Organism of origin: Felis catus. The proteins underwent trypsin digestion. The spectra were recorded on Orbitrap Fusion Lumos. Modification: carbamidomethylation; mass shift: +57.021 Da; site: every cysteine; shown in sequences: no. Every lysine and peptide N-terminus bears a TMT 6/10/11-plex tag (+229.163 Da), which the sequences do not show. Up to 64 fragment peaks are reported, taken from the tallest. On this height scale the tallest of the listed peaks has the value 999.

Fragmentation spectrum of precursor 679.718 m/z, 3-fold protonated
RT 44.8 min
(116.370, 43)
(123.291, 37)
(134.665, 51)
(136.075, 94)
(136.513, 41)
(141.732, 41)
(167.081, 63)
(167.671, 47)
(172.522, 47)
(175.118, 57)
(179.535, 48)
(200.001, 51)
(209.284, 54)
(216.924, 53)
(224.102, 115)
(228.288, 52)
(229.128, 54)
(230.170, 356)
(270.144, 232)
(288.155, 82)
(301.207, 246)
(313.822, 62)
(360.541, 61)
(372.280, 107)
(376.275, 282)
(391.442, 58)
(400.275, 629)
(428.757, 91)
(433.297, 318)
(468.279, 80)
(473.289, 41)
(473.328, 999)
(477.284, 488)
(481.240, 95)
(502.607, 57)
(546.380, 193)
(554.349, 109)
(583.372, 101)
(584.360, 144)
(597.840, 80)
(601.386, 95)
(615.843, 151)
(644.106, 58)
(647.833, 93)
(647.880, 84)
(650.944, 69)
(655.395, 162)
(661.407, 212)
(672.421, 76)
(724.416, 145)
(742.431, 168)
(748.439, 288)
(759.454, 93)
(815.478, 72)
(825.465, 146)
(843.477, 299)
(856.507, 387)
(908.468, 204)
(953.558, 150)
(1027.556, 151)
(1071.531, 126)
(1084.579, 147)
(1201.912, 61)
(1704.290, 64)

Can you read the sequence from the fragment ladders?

Precursor (3+) at m/z 679.718: neutral mass 2036.132 Da.

y-ion ladder, read starting at the C-terminus, from H2O plus a proton (19.018):
y1 376.275: +357.257 = K(+229.16)
y2 473.328: +97.053 = P
y3 601.386: +128.058 = Q
y4 672.421: +71.035 = A
y5 759.454: +87.033 = S
y6 856.507: +97.053 = P
y7 953.558: +97.051 = P
MH+ exceeds the last y ion by 1083.58, corresponding to a stretch of undetermined residues

b fragments, read from the N-terminus, starting with one proton (1.007):
b1 301.207: +300.200 = A with the terminal +229.16
b2 400.275: +99.068 = V
b4 554.349: +154.074 = a gap, perhaps G + P
b5 655.395: +101.046 = T
b6 742.431: +87.036 = S
b7 843.477: +101.046 = T
b9 1027.556: +184.079 = a gap, perhaps P + S
b10 1084.579: +57.023 = G

What the steps support is AV[gap 154.074]TST[gap 184.079]GPPSAQPK; they leave the rest open.

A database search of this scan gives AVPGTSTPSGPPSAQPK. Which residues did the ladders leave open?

Gap 154.074 -> PG (154.074)
Gap 184.079 -> PS (184.085)
Whole peptide: calculated 2036.131 Da, measured 2036.132.

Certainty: confident
Identified fragments:
- cleaved tag, 230.170
- b1, 301.207
- a2, 372.280
- y1, 376.275
- b2, 400.275
- y6++, 428.757
- y7-H2O++, 468.279
- y2, 473.328
- y7++, 477.284
- int(PPSAQ), 481.240
- b4, 554.349
- y3-H2O, 583.372
- y3-NH3, 584.360
- y10++, 597.840
- y3, 601.386
- b5, 655.395
- y4, 672.421
- b6-H2O, 724.416
- b6, 742.431
- y5, 759.454
- a7, 815.478
- b7-H2O, 825.465
- b7, 843.477
- y6, 856.507
- y7, 953.558
- b9, 1027.556
- b10, 1084.579